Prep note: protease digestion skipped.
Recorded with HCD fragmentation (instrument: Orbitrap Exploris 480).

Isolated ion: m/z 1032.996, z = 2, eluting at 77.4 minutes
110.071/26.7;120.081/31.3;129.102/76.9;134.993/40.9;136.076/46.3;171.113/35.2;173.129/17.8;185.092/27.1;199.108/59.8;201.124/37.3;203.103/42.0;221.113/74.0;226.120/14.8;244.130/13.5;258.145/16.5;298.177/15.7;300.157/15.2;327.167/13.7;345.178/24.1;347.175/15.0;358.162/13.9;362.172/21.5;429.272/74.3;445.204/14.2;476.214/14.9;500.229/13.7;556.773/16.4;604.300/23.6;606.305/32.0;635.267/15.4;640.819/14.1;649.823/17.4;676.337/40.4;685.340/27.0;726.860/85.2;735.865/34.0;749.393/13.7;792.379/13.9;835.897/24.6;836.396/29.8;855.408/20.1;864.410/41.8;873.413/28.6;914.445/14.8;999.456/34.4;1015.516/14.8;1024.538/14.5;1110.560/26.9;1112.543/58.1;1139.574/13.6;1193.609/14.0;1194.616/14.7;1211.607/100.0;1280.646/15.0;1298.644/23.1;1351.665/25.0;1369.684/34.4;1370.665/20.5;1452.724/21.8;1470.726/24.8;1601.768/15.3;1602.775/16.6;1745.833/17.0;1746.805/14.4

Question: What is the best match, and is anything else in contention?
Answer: TPTYGDLNHLVSATMSGVTT - high

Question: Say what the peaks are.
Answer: 221.113 y2 +TT, 1602.775 y16, 199.108 b2 +TP, 300.157 b3 +T, 635.267 b6 +YGD, 999.456 b9 +LNH, 1112.543 b10 +L, 556.773 b10^2, 1211.607 b11 +V, 606.305 b11^2, 1298.644 b12 +S, 649.823 b12^2, 1369.684 b13 +A, 685.340 b13^2, 1470.726 b14 +T, 735.865 b14^2, 1601.768 b15 +M, 1745.833 b17 +SG, 873.413 b17^2, 203.103 y2-18, 445.204 b4-18, 1193.609 b11-18, 1280.646 b12-18, 640.819 b12-18^2, 1351.665 b13-18, 676.337 b13-18^2, 1452.724 b14-18, 726.860 b14-18^2, 792.379 b15-18^2, 835.897 b16-18^2, 864.410 b17-18^2, 914.445 b18-17^2, 171.113 a2, 173.129 internal-VT-28, 201.124 internal-VT, 226.120 internal-SGV-18, 244.130 internal-SGV, 258.145 internal-VSA, 345.178 internal-SGVT, 362.172 internal-PTY, 110.071 imm(H), 136.076 imm(Y), 836.396 b16-18^2 isotope, 1194.616 b11-18 isotope

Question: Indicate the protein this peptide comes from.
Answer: Tubulin beta-3 chain (TUBB3, Q13509, Homo sapiens), residues 219 to 238 (shared; other genes: 8).

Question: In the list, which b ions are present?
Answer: b2, b3, b6, b9, b10, b11, b12, b13, b14, b15 and b17.

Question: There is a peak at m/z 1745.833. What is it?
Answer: m/z 1745.833 is b17: the first 17 residues (TPTYGDLNHLVSATMSG), charge 1+.